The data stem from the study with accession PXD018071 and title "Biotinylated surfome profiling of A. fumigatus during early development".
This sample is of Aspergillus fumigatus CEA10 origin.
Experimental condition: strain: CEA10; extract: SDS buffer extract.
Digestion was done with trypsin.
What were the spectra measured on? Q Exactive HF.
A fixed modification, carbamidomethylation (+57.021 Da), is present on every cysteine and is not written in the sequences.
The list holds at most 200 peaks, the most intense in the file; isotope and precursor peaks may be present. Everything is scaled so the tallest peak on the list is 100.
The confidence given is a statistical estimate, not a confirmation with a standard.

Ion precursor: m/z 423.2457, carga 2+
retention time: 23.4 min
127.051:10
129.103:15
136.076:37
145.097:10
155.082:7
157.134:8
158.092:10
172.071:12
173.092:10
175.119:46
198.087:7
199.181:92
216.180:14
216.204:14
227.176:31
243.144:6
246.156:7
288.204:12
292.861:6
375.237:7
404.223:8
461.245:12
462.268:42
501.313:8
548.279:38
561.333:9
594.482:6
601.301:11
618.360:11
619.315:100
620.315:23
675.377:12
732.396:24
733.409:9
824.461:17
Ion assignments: 175.119 = y1 | 246.156 = y2 | 404.223 = y4 | 461.245 = y5 | 548.279 = y6 | 619.315 = y7 | 732.396 = y8 | 227.176 = b2 | 158.092 = y1-NH3 | 601.301 = y7-H2O | 199.181 = a2 | 145.097 = int TA-CO | 155.082 = int TA-H2O | 173.092 = int TA | 620.315 = y7 M+1
Likeliest peptide: LLASGGTAR [0.99]
Molecular formula: C35H64N12O12 | Explained intensity: 62% | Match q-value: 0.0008 | Measured neutral mass: 844.477 Da | Residues the ladder does not order: G6-T7